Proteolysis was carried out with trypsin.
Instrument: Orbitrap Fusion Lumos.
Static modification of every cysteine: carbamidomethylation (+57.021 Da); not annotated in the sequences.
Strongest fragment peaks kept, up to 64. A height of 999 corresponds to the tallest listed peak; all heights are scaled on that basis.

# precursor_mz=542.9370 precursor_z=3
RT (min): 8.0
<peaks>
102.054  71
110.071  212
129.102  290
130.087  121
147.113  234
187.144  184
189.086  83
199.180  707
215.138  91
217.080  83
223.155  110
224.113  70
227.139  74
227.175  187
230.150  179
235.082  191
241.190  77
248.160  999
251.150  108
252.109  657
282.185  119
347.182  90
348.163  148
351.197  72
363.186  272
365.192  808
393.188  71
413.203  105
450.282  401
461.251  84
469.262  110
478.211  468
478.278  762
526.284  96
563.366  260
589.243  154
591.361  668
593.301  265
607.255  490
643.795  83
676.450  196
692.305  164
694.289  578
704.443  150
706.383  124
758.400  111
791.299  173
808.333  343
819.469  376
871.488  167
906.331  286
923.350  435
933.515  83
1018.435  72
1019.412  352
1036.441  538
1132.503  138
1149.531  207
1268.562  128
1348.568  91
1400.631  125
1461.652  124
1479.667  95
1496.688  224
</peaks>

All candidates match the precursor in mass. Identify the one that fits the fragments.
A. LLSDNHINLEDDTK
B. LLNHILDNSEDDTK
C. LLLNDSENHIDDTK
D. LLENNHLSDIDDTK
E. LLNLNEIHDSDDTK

Answer B: LLNHILDNSEDDTK.

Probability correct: 0.99
Marked peaks: imm. E 102.054, imm. H 110.071, y1-H2O 129.102, y1-NH3 130.087, y1 147.113, int SE-CO 189.086, a2 199.180, int SE 217.080, int HI-CO 223.155, int NH-CO 224.113, b2 227.175, y2-H2O 230.150, y2 248.160, int HI 251.150, int NH 252.109, y3 363.186, int LNH 365.192, a4 450.282, b4-NH3 461.251, y4 478.211, b4 478.278, a5 563.366, y5-H2O 589.243, b5 591.361, y5 607.255, y11^2+ 643.795, a6 676.450, y12-NH3^2+ 692.305, y6 694.289, b6 704.443, y7-NH3 791.299, y7 808.333, b7 819.469, y8-NH3 906.331, y8 923.350, b8 933.515, y9-H2O 1018.435, y9-NH3 1019.412, y9 1036.441, y10-NH3 1132.503, y10 1149.531, y11-H2O 1268.562, y12 1400.631, y13-NH3 1496.688